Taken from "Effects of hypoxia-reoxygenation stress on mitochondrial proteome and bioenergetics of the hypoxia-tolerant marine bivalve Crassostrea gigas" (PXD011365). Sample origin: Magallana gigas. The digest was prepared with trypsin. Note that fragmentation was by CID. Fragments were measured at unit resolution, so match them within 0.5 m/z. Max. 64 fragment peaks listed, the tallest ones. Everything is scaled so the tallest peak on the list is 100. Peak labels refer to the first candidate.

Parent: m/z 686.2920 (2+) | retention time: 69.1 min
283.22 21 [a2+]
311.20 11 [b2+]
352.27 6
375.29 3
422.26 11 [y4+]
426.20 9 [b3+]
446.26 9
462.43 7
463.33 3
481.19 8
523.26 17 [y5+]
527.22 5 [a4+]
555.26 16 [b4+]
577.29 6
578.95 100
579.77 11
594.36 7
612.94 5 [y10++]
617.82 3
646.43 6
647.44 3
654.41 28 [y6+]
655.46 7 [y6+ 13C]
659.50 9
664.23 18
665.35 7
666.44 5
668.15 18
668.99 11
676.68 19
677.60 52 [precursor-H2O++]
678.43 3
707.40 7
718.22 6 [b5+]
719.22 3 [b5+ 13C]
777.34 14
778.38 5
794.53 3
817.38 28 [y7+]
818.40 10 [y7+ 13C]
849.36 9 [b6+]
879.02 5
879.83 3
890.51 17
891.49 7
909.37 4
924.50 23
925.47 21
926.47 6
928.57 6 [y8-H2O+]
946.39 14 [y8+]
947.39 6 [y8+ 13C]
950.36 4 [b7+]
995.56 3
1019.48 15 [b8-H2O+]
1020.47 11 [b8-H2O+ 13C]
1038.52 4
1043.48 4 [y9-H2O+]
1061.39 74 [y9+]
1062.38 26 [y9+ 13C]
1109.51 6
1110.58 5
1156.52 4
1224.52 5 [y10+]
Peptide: FYDEYMTSTSK - secure
PTMs: none; Monoisotopic mass: 1370.5700 Da; Explained intensity: 50%; Bonds covered: 7 of 10; Residues whose order the peaks leave open: S8-K11